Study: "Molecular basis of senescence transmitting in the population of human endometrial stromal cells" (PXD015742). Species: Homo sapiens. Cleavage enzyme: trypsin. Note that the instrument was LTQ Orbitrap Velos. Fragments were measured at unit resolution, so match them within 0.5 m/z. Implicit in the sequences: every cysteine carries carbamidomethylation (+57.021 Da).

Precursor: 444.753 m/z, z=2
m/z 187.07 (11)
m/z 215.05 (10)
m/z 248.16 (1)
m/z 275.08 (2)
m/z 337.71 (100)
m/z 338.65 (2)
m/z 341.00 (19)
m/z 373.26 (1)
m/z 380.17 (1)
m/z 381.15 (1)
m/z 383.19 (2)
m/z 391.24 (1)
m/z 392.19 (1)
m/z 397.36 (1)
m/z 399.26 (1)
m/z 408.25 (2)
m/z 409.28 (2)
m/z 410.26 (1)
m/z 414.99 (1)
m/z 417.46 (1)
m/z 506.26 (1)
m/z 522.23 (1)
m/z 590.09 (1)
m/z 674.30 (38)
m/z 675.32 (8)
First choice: TLPASMLR (fairly confident, 90%)
Modifications: none
Formula: C38H69N11O11S
Theoretical neutral mass: 887.4899 Da
From protein: Matrix-remodeling-associated protein 5 (MXRA5, Q9NR99)
Location: 197-204
What each peak is:
m/z 187.07 (11) a2
m/z 215.05 (10) b2
m/z 248.16 (1) n/a
m/z 275.08 (2) n/a
m/z 337.71 (100) y6++
m/z 338.65 (2) n/a
m/z 341.00 (19) n/a
m/z 373.26 (1) n/a
m/z 380.17 (1) n/a
m/z 381.15 (1) n/a
m/z 383.19 (2) n/a
m/z 391.24 (1) n/a
m/z 392.19 (1) n/a
m/z 397.36 (1) n/a
m/z 399.26 (1) n/a
m/z 408.25 (2) n/a
m/z 409.28 (2) n/a
m/z 410.26 (1) n/a
m/z 414.99 (1) n/a
m/z 417.46 (1) n/a
m/z 506.26 (1) n/a
m/z 522.23 (1) n/a
m/z 590.09 (1) n/a
m/z 674.30 (38) y6
m/z 675.32 (8) y6 13C